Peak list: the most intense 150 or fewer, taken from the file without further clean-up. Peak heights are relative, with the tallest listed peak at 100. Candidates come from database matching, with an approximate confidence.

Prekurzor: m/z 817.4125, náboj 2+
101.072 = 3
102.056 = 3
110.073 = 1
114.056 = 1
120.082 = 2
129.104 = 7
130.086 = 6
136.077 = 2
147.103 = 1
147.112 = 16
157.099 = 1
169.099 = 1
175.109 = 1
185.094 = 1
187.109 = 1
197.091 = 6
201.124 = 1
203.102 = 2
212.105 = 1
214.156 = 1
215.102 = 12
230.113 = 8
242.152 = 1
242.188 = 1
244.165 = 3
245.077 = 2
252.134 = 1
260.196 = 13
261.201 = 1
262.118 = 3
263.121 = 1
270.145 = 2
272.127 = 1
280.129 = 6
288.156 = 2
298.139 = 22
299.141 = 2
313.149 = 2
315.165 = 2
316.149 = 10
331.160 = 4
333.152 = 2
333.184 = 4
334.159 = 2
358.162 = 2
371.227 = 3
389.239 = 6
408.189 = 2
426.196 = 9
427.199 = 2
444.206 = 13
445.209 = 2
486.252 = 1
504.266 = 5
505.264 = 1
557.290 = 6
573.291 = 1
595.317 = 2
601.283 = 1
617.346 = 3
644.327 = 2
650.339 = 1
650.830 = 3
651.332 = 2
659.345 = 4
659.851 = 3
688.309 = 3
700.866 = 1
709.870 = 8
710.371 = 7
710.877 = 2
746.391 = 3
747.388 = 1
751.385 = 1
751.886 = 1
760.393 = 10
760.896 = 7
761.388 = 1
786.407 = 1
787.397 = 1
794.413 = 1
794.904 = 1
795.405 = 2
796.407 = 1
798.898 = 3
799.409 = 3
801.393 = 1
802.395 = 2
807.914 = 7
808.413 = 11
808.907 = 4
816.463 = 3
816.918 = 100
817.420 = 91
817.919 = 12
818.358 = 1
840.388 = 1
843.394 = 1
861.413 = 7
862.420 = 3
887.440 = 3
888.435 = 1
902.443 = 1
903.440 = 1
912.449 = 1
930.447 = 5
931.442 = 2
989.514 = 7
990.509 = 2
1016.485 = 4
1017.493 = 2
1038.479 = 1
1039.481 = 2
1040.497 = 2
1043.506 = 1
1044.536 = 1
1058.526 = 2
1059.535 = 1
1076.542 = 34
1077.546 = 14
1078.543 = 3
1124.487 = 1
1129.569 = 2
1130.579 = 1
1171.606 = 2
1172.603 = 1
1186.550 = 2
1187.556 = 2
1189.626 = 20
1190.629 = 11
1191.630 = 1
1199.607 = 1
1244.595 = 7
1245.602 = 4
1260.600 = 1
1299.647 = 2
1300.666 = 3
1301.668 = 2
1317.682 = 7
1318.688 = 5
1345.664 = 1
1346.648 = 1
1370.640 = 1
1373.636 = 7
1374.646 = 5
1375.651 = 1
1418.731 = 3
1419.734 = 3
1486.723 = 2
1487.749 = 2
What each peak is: 130.086 y1-17, 147.112 y1, 201.124 int. IS, 203.102 int. TT, 230.113 int. TQ, 245.077 int. DE, 260.196 y2, 261.201 y2 iso1, 313.149 int. TTQ-18, 331.160 int. TTQ, 358.162 int. DEL, 371.227 y3-18, 389.239 y3, 486.252 y4-18, 504.266 y4, 595.317 y10^2, 617.346 y5, 650.339 y11-18^2, 650.830 y11-17^2, 651.332 y11-17^2 iso1, 659.345 y11^2, 659.851 y11^2 iso1, 700.866 y12-18^2, 709.870 y12^2, 710.371 y12^2 iso1, 710.877 y12^2 iso2, 746.391 y6, 747.388 y6 iso1, 751.385 y13-18^2, 751.886 y13-18^2 iso1, 760.393 y13^2, 760.896 y13^2 iso1, 808.413 p-18^2, 861.413 y7, 862.420 y7 iso1, 989.514 y8, 990.509 y8 iso1, 1058.526 y9-18, 1059.535 y9-18 iso1, 1076.542 y9, 1077.546 y9 iso1, 1078.543 y9 iso2, 1171.606 y10-18, 1172.603 y10-18 iso1, 1189.626 y10, 1190.629 y10 iso1, 1191.630 y10 iso2, 1300.666 y11-17, 1301.668 y11-17 iso1, 1317.682 y11, 1318.688 y11 iso1, 1418.731 y12, 1419.734 y12 iso1
Potential peptides:
1) (+43.01)-ATTQISKDELDELK	0.99
Modifications: carbamylation on the N-terminus | Mass error: -6.2 ppm | Bonds covered: 13 of 13 | Protein match: Plastin-3 (PLS3, P13797) | Protein positions: 5-18 | Taxon: Homo sapiens | Measured neutral mass: 1632.810 Da | Order taken from the database: none

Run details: The sample was sourced from Homo sapiens. Method used for fragmentation: HCD.